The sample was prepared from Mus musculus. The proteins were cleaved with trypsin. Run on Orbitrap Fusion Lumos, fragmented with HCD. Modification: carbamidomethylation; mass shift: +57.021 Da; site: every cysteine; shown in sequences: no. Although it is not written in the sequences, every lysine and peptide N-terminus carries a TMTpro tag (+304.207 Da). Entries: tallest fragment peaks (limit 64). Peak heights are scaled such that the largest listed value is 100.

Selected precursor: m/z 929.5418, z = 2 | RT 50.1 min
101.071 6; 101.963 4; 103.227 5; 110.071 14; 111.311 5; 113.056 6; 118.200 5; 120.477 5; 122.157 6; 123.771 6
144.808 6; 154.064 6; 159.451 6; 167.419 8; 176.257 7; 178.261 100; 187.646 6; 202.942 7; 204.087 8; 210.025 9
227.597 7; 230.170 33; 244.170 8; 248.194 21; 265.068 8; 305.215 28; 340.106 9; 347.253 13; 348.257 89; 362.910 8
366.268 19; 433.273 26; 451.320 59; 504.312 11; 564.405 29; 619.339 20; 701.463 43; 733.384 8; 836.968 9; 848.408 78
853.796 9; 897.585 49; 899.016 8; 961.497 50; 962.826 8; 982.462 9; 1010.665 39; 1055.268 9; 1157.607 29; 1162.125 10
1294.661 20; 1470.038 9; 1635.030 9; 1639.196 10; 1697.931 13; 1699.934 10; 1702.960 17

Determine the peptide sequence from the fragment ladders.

Precursor: m/z 929.5418; charge: 2+; neutral mass: 1857.069 Da.

We read the y series from the C-terminus, starting from water plus a proton (19.018):
y1 451.320: +432.302 = K(+304.21)
y2 564.405: +113.085 = L/I
y3 701.463: +137.058 = H
y5 897.585: +196.122 = tentatively P + V, order unknown
y6 1010.665: +113.080 = L/I
Remaining mass between the last y ion and MH+: 847.41 = residues not identified by this step

b ions, from the N-terminus, starting at a proton (1.007):
b1 433.273: +432.266 = Q with the terminal +304.21
b2 504.312: +71.039 = A
b3 619.339: +115.027 = D
b4 733.384: +114.045 = N
b5 848.408: +115.024 = D
b6 961.497: +113.089 = L/I
b8 1157.607: +196.110 = tentatively P + V, order unknown
b9 1294.661: +137.054 = H
Difference between MH+ less water and the last b ion: 545.40 = tentatively K(+304.21) + L/I, order unknown

Together the steps give QADNDL<196.110>HLK, with each open stretch written as its mass. Read L as L or I.

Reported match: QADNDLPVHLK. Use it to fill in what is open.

PV weighs 196.121, for the gap of 196.110.
The whole peptide comes to 1857.061 Da, against 1857.069 measured.

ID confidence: secure
Matched peaks: 451.320 y1, 564.405 y2, 701.463 y3, 897.585 y5, 1010.665 y6, 433.273 b1, 504.312 b2, 619.339 b3, 733.384 b4, 848.408 b5, 961.497 b6, 1157.607 b8, 1294.661 b9, 101.071 imm(Q), 110.071 imm(H), 305.215 tag ion